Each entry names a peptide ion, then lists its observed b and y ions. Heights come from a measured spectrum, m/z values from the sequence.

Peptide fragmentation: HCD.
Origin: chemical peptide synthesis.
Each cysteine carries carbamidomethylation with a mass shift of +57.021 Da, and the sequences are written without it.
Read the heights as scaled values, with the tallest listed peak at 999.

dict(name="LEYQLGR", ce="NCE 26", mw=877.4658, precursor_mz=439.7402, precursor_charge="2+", peakList={175.119: (96, "y1"), 232.140: (95, "y2"), 243.134: (463, "b2"), 318.677: (117, "y5++"), 345.224: (140, "y3"), 383.198: (13, "y6++"), 406.197: (32, "b3"), 473.283: (196, "y4"), 534.256: (24, "b4"), 636.346: (999, "y5"), 765.389: (228, "y6")})

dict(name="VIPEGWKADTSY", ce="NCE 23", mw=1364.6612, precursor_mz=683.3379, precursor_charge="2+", peakList={182.081: (11, "y1"), 213.160: (44, "b2"), 269.113: (10, "y2"), 370.161: (3, "y3"), 439.255: (2, "b4"), 496.277: (2, "b5"), 556.225: (2, "y5"), 577.262: (999, "y10++"), 592.801: (2, "b11++"), 633.804: (11, "y11++"), 682.356: (2, "b6"), 684.320: (7, "y6"), 870.399: (5, "y7"), 927.421: (32, "y8"), 996.515: (2, "b9"), 1056.463: (12, "y9"), 1097.563: (4, "b10"), 1153.516: (135, "y10"), 1184.595: (3, "b11")})

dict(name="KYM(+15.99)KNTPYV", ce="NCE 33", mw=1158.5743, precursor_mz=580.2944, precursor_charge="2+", peakList={118.086: (164, "y1"), 281.150: (513, "y2"), 292.166: (171, "b2"), 378.202: (999, "y3"), 391.697: (114, "b6++"), 439.201: (279, "b3"), 440.223: (319, "b7++"), 479.250: (202, "y4"), 516.247: (72, "y8++"), 521.755: (483, "b8++"), 567.296: (144, "b4"), 681.339: (112, "b5"), 721.388: (260, "y6"), 782.387: (581, "b6"), 868.423: (258, "y7"), 1031.487: (295, "y8"), 1042.503: (107, "b8")})

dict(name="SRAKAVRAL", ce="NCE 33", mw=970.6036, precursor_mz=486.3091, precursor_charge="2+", peakList={132.102: (90, "y1"), 203.139: (102, "y2"), 244.140: (305, "b2"), 257.658: (30, "b5++"), 315.178: (54, "b3"), 359.240: (41, "y3"), 364.742: (100, "y7++"), 385.243: (918, "b7++"), 420.762: (188, "b8++"), 443.272: (75, "b4"), 458.309: (78, "y4"), 514.310: (74, "b5"), 529.346: (311, "y5"), 613.378: (161, "b6"), 657.441: (312, "y6"), 728.478: (999, "y7")})

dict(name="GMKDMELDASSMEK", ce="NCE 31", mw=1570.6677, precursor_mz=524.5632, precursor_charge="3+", peakList={147.113: (185, "y1"), 189.069: (70, "b2"), 276.155: (175, "y2"), 291.134: (14, "y5++"), 317.164: (24, "b3"), 326.652: (17, "y6++"), 346.641: (43, "b6++"), 407.196: (167, "y3"), 432.191: (150, "b4"), 440.708: (17, "y8++"), 460.696: (28, "b8++"), 494.228: (348, "y4"), 505.229: (33, "y9++"), 563.232: (260, "b5"), 581.260: (715, "y5"), 652.297: (672, "y6"), 692.274: (818, "b6"), 767.324: (999, "y7"), 805.358: (92, "b7"), 880.408: (134, "y8"), 920.385: (125, "b8"), 991.422: (19, "b9"), 1009.451: (13, "y9")})

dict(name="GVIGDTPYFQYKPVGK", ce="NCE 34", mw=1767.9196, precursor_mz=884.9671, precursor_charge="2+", peakList={147.113: (325, "y1"), 157.097: (130, "b2"), 204.134: (306, "y2"), 400.255: (999, "y4"), 528.350: (245, "y5"), 543.277: (139, "b6"), 613.832: (309, "y10++"), 664.356: (199, "y11++"), 691.414: (222, "y6"), 966.541: (280, "y8"), 1129.604: (189, "y9"), 1226.657: (787, "y10"), 1327.704: (182, "y11"), 1442.731: (112, "y12"), 1499.753: (201, "y13")})